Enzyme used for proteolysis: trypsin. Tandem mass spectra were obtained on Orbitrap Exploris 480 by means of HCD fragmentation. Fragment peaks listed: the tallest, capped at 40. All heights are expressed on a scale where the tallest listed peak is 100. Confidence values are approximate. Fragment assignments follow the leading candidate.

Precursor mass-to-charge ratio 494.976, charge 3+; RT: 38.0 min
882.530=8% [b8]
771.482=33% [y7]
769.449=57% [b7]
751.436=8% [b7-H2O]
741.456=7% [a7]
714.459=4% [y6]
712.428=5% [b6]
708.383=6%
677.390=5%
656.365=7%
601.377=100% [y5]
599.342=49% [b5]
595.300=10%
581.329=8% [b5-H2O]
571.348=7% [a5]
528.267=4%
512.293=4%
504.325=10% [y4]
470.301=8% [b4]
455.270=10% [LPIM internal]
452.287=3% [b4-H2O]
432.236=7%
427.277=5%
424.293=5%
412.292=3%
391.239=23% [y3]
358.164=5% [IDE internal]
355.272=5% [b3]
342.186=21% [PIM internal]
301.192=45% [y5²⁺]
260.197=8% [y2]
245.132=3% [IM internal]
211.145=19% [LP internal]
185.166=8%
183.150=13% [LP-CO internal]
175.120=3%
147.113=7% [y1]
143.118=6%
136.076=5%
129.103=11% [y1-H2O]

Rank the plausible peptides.
KLIDEIGLPIMLK (prob. 0.99)

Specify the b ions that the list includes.
b3, b4, b5, b6, b7 and b8.

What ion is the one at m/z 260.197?
The ion y2 accounts for m/z 260.197: the last 2 residues (LK), charge 1+.